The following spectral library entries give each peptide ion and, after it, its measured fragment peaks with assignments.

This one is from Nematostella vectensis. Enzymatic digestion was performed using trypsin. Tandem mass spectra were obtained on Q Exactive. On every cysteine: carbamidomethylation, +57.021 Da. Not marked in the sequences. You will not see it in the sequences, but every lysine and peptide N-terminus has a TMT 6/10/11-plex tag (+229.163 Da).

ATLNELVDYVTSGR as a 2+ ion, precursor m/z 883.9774
110.071	14	?
112.087	8	R-17 immonium
115.087	3	?
136.075	30	Y immonium
156.076	9	?
157.108	3	y(1)-18
158.092	11	y(1)-17
158.136	4	?
172.108	4	?
175.118	25	y(1)
176.159	13	?
188.159	10	?
215.113	8	y(2)-17
230.169	78	whole tag
232.140	5	y(2)
243.108	4	?
273.211	25	a(1)
279.097	3	int. DY
287.191	5	?
301.206	41	b(1)
302.145	8	y(3)-17
319.171	10	y(3)
357.176	4	int. LNE
358.228	8	?
372.279	4	?
374.259	9	a(2)
376.275	10	?
384.243	3	b(2)-18
402.254	34	b(2)
403.192	8	y(4)-17
420.219	11	y(4)
436.256	10	?
447.312	5	?
487.343	8	a(3)
497.327	3	b(3)-18
515.302	23	?
515.338	17	b(3)
519.287	6	y(5)
629.380	17	b(4)
682.349	100	y(6)
691.436	3	?
730.428	8	a(5)
758.422	48	b(5)
797.375	12	y(7)
871.506	24	b(6)
896.444	9	y(8)
970.575	20	b(7)
1009.527	16	y(9)
1084.524	3	?
1085.601	48	b(8)
1138.572	8	y(10)
1248.665	9	b(9)
1251.700	5	?
1252.597	14	?
1347.731	5	b(10)
1365.697	12	y(12)
1466.745	19	y(13)
1537.781	10	?
1565.791	3	?
1591.798	8	?
1608.820	20	?
1609.816	54	?
1722.917	14	?
1748.931	23	?
Confidence: confident, 99%